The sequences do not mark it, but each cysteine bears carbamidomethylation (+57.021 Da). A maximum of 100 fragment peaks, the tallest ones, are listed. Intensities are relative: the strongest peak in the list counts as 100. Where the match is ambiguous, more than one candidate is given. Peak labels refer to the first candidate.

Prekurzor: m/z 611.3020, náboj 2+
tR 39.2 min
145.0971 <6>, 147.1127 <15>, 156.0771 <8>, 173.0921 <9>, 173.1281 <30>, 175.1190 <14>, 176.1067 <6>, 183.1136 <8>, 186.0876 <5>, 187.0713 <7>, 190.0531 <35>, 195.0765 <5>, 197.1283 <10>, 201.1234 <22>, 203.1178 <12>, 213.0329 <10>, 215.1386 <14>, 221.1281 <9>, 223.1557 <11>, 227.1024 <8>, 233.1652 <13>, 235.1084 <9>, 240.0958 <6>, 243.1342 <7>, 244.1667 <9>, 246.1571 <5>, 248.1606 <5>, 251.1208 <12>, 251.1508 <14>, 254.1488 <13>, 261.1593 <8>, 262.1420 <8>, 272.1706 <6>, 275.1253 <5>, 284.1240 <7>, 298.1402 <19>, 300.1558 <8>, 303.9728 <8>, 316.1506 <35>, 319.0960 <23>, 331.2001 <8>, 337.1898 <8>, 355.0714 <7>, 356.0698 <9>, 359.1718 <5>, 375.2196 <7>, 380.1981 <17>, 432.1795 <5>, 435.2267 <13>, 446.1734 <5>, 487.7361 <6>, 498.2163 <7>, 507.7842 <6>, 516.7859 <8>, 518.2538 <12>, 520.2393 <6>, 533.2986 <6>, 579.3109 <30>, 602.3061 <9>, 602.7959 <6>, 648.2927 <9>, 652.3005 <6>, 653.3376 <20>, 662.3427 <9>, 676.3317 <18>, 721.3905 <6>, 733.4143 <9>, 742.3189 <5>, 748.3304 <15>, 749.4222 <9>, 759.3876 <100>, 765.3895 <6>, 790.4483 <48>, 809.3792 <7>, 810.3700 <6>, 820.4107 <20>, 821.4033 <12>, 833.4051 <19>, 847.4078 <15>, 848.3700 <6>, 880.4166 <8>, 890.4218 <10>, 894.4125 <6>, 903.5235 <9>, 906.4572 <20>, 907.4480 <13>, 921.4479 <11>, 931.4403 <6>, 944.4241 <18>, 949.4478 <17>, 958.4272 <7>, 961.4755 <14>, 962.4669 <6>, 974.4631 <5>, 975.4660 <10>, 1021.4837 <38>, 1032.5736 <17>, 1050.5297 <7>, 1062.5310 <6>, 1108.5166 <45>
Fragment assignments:
147.11,y1
244.17,y2
331.20,y3
533.30,y5
662.34,y6
759.39,y7
380.20,y7(2+)
906.46,y8
1021.48,y9
1108.52,y10
201.12,b2
316.15,b3
183.11,b2-H2O
298.14,b3-H2O
173.13,a2
602.80,p-NH3(2+)
Candidate sequences:
  ISDFPETTSPK	99%
Calculated monoisotopic mass: 1220.5925 Da | Bonds covered: 9 of 10 | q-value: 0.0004 | Termini: one end was not made by the enzyme

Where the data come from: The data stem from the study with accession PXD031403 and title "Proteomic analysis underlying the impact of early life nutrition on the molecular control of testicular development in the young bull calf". The sample derives from Bos taurus. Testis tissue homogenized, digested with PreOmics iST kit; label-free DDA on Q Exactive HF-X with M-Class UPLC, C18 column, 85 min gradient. Conditions of this sample: material: testes parenchyma. Enzyme used for proteolysis: trypsin. Tandem mass spectra were obtained by HCD.